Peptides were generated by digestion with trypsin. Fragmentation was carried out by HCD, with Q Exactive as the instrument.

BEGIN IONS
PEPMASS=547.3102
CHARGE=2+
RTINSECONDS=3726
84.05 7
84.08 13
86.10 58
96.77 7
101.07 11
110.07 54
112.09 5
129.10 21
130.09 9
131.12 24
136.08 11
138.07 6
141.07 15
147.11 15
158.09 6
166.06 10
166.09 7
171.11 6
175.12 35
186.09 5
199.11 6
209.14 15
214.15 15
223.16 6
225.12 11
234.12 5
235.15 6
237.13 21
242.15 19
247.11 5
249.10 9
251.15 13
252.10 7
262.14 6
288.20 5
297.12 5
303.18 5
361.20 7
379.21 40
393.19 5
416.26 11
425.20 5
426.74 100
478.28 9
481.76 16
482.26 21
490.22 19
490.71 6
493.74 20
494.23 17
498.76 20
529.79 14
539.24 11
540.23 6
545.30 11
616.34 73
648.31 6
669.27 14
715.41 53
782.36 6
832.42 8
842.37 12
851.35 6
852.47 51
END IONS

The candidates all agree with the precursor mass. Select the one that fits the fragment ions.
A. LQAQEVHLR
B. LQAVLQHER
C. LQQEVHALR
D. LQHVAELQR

D, LQHVAELQR. Number of matched b and y ions: 5 for A, 4 for B, 5 for C and 11 for D.

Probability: 99%
Assignments: y7++ = 426.74, y5 = 616.34, imm L/I = 86.10, imm H = 110.07, y6 = 715.41, y7 = 852.47, b3 = 379.21, y1 = 175.12, y8-NH3++ = 482.26, internal HV = 237.13, b2 = 242.15, y8-H2O++ = 481.76, internal HV-CO = 209.14, a2 = 214.15, y4 = 545.30, b2-NH3 = 225.12, imm Q = 101.07, y3 = 416.26, b4 = 478.28, b3-H2O = 361.20, imm E-H2O = 84.05, internal VA = 171.11, y1-NH3 = 158.09, imm R-NH3 = 112.09, y2 = 303.18